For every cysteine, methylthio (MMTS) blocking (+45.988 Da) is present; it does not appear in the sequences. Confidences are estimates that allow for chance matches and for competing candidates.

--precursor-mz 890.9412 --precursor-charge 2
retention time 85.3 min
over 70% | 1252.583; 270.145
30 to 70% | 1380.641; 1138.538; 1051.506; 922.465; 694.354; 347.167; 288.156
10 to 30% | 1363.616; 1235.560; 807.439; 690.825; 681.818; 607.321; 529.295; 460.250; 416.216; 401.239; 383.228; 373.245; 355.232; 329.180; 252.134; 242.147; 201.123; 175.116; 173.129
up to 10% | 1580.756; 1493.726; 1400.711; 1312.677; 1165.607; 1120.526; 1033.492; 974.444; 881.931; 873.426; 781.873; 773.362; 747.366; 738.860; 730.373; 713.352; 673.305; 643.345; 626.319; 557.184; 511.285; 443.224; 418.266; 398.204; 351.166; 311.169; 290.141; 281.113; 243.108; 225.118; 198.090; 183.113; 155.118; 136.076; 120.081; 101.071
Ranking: unknown
Observed mass: 1779.868 Da

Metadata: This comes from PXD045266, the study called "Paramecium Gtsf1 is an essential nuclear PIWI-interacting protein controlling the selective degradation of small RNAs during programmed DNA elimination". The sample analysed here came from Paramecium triaurelia. The sample: strain: 51; material: whole cells; time: about 1.5 h before onset of autogamy; extract: anti-FLAG immunoprecipitation. Proteins were proteolysed with trypsin. The spectra were recorded on LTQ Orbitrap Elite.